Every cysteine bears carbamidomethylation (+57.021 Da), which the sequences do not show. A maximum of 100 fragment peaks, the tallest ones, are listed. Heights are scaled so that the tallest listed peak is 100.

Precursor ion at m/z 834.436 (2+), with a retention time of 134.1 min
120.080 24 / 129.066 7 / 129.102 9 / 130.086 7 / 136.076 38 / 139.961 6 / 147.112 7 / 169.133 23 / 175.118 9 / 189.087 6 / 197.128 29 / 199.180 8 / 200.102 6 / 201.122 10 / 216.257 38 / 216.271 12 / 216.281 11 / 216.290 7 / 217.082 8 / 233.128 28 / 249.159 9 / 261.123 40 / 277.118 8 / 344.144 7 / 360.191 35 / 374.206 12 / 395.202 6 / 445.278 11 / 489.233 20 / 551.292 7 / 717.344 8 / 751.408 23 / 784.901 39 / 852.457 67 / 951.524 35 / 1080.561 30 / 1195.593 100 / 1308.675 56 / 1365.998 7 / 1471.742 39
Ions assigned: y10 (1195.593); y7 (852.457); y11 (1308.675); internal-PY (261.123); y12 (1471.742); y13++ (784.901); imm. Y (136.076); b3 (360.191); y8 (951.524); b2 (197.128); internal-PY-CO (233.128); a2 (169.133); y6 (751.408); internal-PYL (374.206); internal-VT (201.122); y1 (175.118); b6 (717.344); y4 (551.292); internal-EDV (344.144); internal-TS (189.087)
Best hit: VPYLEDVTSLYNVR (0.95)
PTMs: none | Elemental formula: C76H118N18O24

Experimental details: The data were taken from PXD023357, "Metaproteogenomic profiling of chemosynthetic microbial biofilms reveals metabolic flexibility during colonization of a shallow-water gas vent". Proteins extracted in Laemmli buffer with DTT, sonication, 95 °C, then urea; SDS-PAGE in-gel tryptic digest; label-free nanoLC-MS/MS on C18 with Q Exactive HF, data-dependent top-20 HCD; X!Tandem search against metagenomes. Digestion enzyme: trypsin.